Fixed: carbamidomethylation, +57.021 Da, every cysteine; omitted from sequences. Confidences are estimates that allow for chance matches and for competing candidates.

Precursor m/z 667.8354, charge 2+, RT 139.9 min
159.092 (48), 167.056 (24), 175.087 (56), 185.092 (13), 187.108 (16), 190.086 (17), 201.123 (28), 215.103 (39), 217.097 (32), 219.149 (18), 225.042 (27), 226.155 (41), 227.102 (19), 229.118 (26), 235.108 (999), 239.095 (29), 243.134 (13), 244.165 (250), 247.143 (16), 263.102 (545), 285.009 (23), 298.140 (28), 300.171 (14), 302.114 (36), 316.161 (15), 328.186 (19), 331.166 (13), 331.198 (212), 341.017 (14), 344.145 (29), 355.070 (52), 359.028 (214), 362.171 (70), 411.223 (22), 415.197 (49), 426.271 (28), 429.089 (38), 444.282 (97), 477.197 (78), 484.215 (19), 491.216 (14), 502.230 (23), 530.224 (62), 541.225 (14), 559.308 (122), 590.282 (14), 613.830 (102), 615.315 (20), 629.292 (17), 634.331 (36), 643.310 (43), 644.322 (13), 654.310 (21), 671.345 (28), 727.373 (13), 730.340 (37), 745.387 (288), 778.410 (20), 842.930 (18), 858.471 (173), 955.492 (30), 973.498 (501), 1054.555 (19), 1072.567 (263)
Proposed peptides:
- DFVDLWDLSPK (almost certain, 99%)
Modified residues: none
Elemental formula: C63H91N13O19
Error: +0.6 ppm
Intensity explained: 80%
Taxon: Aquifex aeolicus
Stretches of unproven order: D1-F2, P10-K11
Marked peaks: {"a2": 235.108, "b2": 263.102, "y8": 973.498, "y6": 745.387, "y9": 1072.567, "y2": 244.165, "y3": 331.198, "y7": 858.471, "y5": 559.308, "y4": 444.282, "b4": 477.197, "b3": 362.171, "internal DLWD": 530.224, "internal DLW": 415.197, "immonium W": 159.092, "y2-H2O": 226.155, "internal VD": 215.103, "internal WD": 302.114, "y8-H2O": 955.492, "y4-H2O": 426.271, "internal LS": 201.123, "internal DL": 229.118, "internal WDLS": 502.230, "internal VDL": 328.186, "y9-H2O": 1054.555, "internal FV-CO": 219.149, "internal VD-CO": 187.108, "internal FV": 247.143, "b5": 590.282, "internal LW": 300.171, "y6-H2O": 727.373, "internal SP": 185.092}

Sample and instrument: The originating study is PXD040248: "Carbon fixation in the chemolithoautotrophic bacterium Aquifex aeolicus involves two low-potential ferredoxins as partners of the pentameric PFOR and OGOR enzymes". The material is from Aquifex aeolicus. Conditions of this sample: strain: VF5; material: cells; medium: SME mineral medium with H2/CO2 and thiosulfate; time: late exponential phase; extract: soluble fraction. Digestion protease: trypsin. Acquisition: HCD on Q Exactive.